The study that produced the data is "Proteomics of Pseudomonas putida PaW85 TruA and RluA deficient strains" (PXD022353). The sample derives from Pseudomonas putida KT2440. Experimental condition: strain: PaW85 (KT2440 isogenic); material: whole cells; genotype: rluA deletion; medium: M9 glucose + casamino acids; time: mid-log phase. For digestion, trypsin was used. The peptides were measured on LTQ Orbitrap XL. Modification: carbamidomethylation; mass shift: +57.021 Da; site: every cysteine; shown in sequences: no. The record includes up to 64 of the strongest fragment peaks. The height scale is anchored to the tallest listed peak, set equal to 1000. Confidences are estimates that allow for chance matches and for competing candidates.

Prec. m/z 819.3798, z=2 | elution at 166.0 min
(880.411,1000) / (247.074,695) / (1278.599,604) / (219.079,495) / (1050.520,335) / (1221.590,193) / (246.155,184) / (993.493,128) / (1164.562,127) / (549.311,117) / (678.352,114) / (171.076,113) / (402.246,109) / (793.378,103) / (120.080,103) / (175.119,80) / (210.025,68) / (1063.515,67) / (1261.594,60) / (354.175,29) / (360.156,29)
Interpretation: DMLGGNGISDEFGVAR
Confidence: 99%
Runners-up: n/a
Elemental formula: C68H108N20O25S
Calculated monoisotopic mass: 1636.7515 Da
Precursor error: -3.9 ppm
Intensity explained: 94%
Cleavages seen: 13 of 15
Protein's organism: Pseudomonas putida
Precursor neutral mass: 1636.745 Da
Explained peaks: imm(F) 120.080 | y(1) 175.119 | a(2) 219.079 | y(2) 246.155 | b(2) 247.074 | b(3) 360.156 | y(4) 402.246 | y(5) 549.311 | y(6) 678.352 | y(7) 793.378 | y(8) 880.411 | y(9) 993.493 | y(10) 1050.520 | y(11) 1164.562 | y(12) 1221.590 | y(13)-NH3 1261.594 | y(13) 1278.599